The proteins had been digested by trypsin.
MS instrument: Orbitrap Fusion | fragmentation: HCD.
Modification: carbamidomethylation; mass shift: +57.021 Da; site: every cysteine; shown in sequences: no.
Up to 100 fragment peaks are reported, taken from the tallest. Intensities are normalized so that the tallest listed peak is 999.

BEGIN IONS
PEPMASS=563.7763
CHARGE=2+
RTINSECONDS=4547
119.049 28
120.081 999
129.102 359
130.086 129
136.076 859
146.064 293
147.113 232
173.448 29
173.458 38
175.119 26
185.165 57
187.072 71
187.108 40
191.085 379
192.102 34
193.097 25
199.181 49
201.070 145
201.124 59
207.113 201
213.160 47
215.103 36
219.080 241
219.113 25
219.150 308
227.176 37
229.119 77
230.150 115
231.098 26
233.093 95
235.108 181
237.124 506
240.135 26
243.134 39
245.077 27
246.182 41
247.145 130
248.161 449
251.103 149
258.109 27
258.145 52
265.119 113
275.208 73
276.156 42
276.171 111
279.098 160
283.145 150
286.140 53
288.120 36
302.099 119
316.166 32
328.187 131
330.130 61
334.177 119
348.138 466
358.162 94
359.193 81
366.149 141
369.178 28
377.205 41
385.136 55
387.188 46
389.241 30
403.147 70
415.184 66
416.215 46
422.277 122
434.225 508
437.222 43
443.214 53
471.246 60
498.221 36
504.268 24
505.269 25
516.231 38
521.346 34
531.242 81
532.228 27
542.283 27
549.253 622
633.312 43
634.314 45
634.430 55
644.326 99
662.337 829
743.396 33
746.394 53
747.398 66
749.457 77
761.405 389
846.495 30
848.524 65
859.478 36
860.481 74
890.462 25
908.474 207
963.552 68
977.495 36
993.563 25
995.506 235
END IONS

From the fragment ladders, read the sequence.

For precursor m/z 563.7763 and charge 2+: neutral mass 1125.538 Da.

We read the y series from the C-terminus, starting from water plus a proton (19.018):
y1 147.113: +128.095 = K
y2 248.161: +101.048 = T
y3 377.205: +129.044 = E
y4 434.225: +57.020 = G
y5 549.253: +115.028 = D
y6 662.337: +113.084 = L/I
y7 761.405: +99.068 = V
y8 908.474: +147.069 = F
y9 995.506: +87.032 = S
The gap from the last y ion to the whole peptide (MH+) is 131.04, which corresponds to M

The b ions, taken from the N-terminus, build up from a proton (1.007):
b2 219.080: +218.073 = a mass that would fit A + M(+15.99), or M + S
b3 366.149: +147.069 = F

The sequence assigned to this spectrum is MSFVLDGETK, and its computed mass is 1125.538 Da. Telling L from I takes more than these masses.

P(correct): 99%
Annotated peaks: 120.081 imm. F | 129.102 y1-H2O | 130.086 y1-NH3 | 147.113 y1 | 185.165 internal VL-CO | 187.072 internal GE | 191.085 a2 | 201.070 b2-H2O | 201.124 internal LD-CO | 207.113 internal SF-CO | 213.160 internal VL | 219.080 b2 | 219.150 internal FV-CO | 229.119 internal LD | 230.150 y2-H2O | 231.098 internal ET | 235.108 internal SF | 247.145 internal FV | 248.161 y2 | 286.140 internal LDG | 288.120 internal GET | 302.099 internal DGE | 316.166 internal SFV-H2O | 328.187 internal VLD | 334.177 internal SFV | 348.138 b3-H2O | 359.193 y3-H2O | 366.149 b3 | 377.205 y3 | 403.147 internal DGET | 415.184 internal LDGE | 416.215 y4-H2O | 434.225 y4 | 531.242 y5-H2O | 532.228 y5-NH3 | 549.253 y5 | 644.326 y6-H2O | 662.337 y6 | 743.396 y7-H2O | 761.405 y7 | 890.462 y8-H2O | 908.474 y8 | 977.495 y9-H2O | 995.506 y9